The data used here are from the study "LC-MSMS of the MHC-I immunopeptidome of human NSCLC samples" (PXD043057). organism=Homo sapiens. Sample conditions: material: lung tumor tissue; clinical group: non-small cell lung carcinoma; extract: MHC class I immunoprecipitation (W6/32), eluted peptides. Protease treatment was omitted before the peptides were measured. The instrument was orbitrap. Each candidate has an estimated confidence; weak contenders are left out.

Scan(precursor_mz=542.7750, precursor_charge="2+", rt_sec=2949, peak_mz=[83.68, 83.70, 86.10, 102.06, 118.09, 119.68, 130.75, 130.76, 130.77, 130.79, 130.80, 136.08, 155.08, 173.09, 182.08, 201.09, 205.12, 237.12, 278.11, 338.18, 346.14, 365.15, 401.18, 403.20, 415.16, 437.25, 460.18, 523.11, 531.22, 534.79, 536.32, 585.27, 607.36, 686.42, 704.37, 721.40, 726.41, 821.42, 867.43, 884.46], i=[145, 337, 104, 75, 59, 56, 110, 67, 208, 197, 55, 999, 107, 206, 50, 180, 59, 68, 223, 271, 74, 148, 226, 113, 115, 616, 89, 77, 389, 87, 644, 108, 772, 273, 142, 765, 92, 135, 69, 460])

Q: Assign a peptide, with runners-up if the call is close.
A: EAYNAVVRY
Reliability: almost certain, 99%

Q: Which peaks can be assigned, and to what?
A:
102.06: a1+
136.08: imm. Y
173.09: a2+
182.08: y1+
201.09: b2+
278.11: internal-YN
338.18: y2+
346.14: b3-H2O+
437.25: y3+
460.18: b4-H2O+
531.22: b5-H2O+
536.32: y4+
607.36: y5+
704.37: y6-NH3+
721.40: y6+
867.43: y7-NH3+
884.46: y7+

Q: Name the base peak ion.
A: The identity of the m/z 136.08 peak is imm. Y: the immonium ion of tyrosine.